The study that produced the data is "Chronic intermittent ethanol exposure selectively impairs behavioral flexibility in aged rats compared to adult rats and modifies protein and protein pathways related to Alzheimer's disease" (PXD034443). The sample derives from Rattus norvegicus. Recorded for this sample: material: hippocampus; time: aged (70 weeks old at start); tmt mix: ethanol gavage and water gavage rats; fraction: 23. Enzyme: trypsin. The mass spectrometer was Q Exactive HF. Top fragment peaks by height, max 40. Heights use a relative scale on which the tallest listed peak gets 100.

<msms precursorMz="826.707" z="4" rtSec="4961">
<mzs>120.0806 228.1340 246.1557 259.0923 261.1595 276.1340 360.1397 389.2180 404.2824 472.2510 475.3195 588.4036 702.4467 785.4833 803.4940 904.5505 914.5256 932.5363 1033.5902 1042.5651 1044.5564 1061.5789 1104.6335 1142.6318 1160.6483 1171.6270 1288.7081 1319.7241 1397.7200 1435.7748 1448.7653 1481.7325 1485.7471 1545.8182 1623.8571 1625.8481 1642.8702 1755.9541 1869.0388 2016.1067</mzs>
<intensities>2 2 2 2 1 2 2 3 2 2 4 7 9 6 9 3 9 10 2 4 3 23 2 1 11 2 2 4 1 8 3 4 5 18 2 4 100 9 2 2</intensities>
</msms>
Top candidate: (tmtpro)-VAINTEEVQFLIPPESQAEK(tmtpro)PEAR
Probability: 99%
Modifications: a TMTpro tag on the N-terminus and a TMTpro tag on K20 | Formula: C135[13C]14H241N33[15N]4O46 | Protein match: Coiled-coil domain-containing protein 32 (Ccdc32, Q561K4) | Observed mass: 3302.799 Da
Ion assignments: imm. F at 120.0806; internal IN at 228.1340; y2+ at 246.1557; internal EE at 259.0923; internal FL at 261.1595; internal QF at 276.1340; internal TEE at 360.1397; internal QFL at 389.2180; b1+ at 404.2824; y4+ at 472.2510; b2+ at 475.3195; b3+ at 588.4036; b4+ at 702.4467; b5-H2O+ at 785.4833; b5+ at 803.4940; y5+ at 904.5505; b6-H2O+ at 914.5256; b6+ at 932.5363; y6+ at 1033.5902; b7-NH3+ at 1044.5564; b7+ at 1061.5789; y7+ at 1104.6335; b8-H2O+ at 1142.6318; b8+ at 1160.6483; b9+ at 1288.7081; y9+ at 1319.7241; b10+ at 1435.7748; y10+ at 1448.7653; y11+ at 1545.8182; y12-NH3+ at 1625.8481; y12+ at 1642.8702; y13+ at 1755.9541; y14+ at 1869.0388; y15+ at 2016.1067